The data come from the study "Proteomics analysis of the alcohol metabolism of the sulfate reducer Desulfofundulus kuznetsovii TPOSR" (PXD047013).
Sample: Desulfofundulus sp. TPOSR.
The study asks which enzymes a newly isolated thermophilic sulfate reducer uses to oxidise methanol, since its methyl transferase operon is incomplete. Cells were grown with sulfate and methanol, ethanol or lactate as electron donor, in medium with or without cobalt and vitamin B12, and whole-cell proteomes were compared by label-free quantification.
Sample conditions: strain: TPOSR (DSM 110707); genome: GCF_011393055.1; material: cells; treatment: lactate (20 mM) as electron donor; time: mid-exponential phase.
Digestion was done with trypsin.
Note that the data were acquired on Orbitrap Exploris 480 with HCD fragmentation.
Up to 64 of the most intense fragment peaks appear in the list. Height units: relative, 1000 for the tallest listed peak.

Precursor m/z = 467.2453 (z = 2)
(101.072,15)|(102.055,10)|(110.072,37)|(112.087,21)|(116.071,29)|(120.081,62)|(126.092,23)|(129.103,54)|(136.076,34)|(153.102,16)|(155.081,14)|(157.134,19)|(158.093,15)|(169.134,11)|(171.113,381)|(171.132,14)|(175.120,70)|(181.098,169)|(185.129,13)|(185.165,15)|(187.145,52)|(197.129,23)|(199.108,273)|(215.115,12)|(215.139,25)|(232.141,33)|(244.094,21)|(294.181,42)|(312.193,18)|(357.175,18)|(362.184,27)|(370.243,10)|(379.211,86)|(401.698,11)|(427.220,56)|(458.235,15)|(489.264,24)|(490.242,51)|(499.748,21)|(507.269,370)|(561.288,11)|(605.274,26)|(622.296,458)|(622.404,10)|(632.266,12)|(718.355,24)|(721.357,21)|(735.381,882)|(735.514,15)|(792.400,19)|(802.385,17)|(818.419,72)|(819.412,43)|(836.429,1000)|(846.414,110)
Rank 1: PTLDQFGR
Reliability: 99%
Formula: C41H64N12O13 | Monoisotopic mass: 932.4716 Da | Precursor mass error: +4.8 ppm | Share of listed intensity explained: 88% | Backbone bonds with an ion: 7 of 7 | Neutral mass: 932.476 Da | Cleavage: one end was not made by the enzyme | Order not shown by the fragments: none
Assignments:
y7 836.43
y6 735.38
y5 622.30
a2 171.11
y4 507.27
b2 199.11
b2-H2O 181.10
y3 379.21
y7-H2O 818.42
y1 175.12
F immonium 120.08
b4 427.22
internal-TL-CO 187.15
y4-NH3 490.24
b3-H2O 294.18
y2 232.14
y3-NH3 362.18
y5-NH3 605.27
internal-TL 215.14
y6-NH3 718.36
internal-TL-H2O 197.13
internal-DQ 244.09
R-NH3 immonium 112.09
internal-LDQ 357.18
b3 312.19
y1-NH3 158.09
parent-H2O²⁺ 458.24
Q immonium 101.07
y2-NH3 215.12